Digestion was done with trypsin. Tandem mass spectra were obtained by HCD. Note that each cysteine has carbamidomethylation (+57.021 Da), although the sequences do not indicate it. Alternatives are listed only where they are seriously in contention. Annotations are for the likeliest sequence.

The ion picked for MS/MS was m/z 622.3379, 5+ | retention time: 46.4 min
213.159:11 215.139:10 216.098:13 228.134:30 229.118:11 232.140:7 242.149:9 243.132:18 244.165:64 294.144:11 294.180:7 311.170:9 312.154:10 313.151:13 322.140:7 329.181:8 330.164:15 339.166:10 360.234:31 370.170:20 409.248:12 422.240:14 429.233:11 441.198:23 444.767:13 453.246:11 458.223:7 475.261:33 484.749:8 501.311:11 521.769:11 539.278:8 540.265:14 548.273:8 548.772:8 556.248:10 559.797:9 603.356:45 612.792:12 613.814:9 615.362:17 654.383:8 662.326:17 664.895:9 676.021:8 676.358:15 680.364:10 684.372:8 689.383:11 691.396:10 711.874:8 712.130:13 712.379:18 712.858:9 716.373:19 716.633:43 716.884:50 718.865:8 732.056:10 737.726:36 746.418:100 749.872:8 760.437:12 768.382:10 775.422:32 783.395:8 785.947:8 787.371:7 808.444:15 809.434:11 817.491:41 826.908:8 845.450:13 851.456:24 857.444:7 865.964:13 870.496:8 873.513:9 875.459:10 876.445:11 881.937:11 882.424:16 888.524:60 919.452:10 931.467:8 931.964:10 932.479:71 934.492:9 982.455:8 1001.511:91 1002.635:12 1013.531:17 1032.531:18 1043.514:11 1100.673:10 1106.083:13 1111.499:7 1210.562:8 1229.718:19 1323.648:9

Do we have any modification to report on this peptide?
No, there is none to report.

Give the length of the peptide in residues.
28 residues long.

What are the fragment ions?
888.524: y8 | 603.356: y5 | 817.491: y7 | 737.726: y20(3+) | 475.261: y4 | 775.422: y21(3+) | 360.234: y3 | 228.134: b2 | 851.456: y23(3+) | 1229.718: y11 | 615.362: y11(2+) | 1013.531: y18(2+) | 330.164: SLE internal | 676.358: y18(3+) M+1 | 808.444: y22(3+) | 865.964: y15(2+) | 1106.083: y20(2+) | 444.767: y8(2+) | 409.248: y7(2+) | 429.233: SLEV internal | 689.383: b13(2+) | 501.311: y9(2+) | 881.937: b16-17(2+) | 680.364: b13-18(2+) | 339.166: b3-17 | 312.154: SLE-18 internal | 931.964: b17-17(2+) M+1 | 1100.673: y10 | 311.170: IQS-18 internal | 664.895: y12(2+) | 934.492: y16(2+) | 785.947: y14(2+) | 329.181: IQS internal | 931.467: b17-17(2+) | 676.021: y18(3+) | 539.278: b5-17 | 458.223: QSLE internal | 857.444: y15-17(2+)

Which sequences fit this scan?
NIQSLEVIGKGTHCNQVEVIATLKDGRK [0.99]

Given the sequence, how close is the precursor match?
Against the calculated m/z of 622.3384, the error is -0.8 ppm.

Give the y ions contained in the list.
y3, y4, y5, y7, y8, y9, y10, y11, y12, y14, y15, y16, y18, y20, y21, y22 and y23.